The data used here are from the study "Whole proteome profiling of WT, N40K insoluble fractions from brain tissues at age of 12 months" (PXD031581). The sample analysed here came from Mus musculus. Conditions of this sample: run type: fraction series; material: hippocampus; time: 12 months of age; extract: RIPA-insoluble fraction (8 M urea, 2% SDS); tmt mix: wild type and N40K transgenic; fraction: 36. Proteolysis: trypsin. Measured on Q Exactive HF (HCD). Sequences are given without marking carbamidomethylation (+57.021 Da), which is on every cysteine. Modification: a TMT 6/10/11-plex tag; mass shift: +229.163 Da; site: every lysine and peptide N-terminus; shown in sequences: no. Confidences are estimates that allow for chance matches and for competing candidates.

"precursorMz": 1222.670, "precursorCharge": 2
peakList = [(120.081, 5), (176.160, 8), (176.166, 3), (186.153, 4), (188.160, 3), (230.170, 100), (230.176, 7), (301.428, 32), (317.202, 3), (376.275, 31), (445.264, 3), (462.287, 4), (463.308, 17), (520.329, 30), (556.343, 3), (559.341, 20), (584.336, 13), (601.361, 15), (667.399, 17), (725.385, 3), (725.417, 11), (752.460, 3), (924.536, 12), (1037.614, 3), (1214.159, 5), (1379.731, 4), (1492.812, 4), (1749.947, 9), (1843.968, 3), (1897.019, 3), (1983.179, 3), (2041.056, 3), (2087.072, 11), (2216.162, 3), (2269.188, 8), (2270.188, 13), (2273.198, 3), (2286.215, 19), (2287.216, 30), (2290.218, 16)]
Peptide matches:
1. SQRPVSN(+0.98)SSSFLGSLFGSK [50%]
2. SQRPVSNSSSFLGSLFGSK at M+1 [30%]
3. none of these [20%]
The extra dalton could be deamidation or an isotope peak.
Identified fragments for the first candidate:
imm(F) 120.081
tag ion 230.170
b1 317.202
y1 376.275
b2 445.264
y2 463.308
y3 520.329
b3-NH3 584.336
b3 601.361
y4 667.399
y7 924.536
y8 1037.614
prec-NH3^2 1214.159
y16 1843.968